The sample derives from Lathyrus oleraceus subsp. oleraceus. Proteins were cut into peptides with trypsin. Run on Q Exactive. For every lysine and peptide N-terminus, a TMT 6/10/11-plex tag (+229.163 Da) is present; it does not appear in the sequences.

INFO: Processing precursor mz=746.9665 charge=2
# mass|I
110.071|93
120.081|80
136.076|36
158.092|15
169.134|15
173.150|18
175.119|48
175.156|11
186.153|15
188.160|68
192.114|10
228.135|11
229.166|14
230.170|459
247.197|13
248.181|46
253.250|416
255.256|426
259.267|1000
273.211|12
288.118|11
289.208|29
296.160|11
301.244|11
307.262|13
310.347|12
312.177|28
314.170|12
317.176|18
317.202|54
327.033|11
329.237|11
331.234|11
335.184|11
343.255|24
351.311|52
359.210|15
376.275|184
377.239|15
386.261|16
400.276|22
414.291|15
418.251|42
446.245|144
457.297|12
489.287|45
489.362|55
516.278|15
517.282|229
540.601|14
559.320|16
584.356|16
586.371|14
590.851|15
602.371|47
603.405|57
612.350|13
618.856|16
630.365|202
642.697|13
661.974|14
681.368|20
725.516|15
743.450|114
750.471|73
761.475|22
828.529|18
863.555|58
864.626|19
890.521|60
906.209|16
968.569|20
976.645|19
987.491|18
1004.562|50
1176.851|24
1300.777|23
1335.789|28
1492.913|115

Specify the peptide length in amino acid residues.
Number of residues: 9.

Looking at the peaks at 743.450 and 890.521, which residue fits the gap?
Taking the difference yields 147.071, in agreement with phenylalanine (F), residue mass 147.068.

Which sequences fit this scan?
SEAILFNIK - near certain, 99%

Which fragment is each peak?
120.081: immonium F
230.170: intact tag
289.208: a1
296.160: EAI-H2O internal
314.170: EAI internal
317.202: b1
376.275: y1
418.251: a2
446.245: b2
489.287: a3
489.362: y2
517.282: b3
586.371: y3-NH3
602.371: a4
603.405: y3
612.350: b4-H2O
630.365: b4
743.450: b5
750.471: y4
863.555: y5
890.521: b6
976.645: y6
1004.562: b7
1492.913: p

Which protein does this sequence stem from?
p54 protein (p54, O49927, Pisum sativum), residues 148 to 156.

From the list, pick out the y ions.
y1, y2, y3, y4, y5 and y6.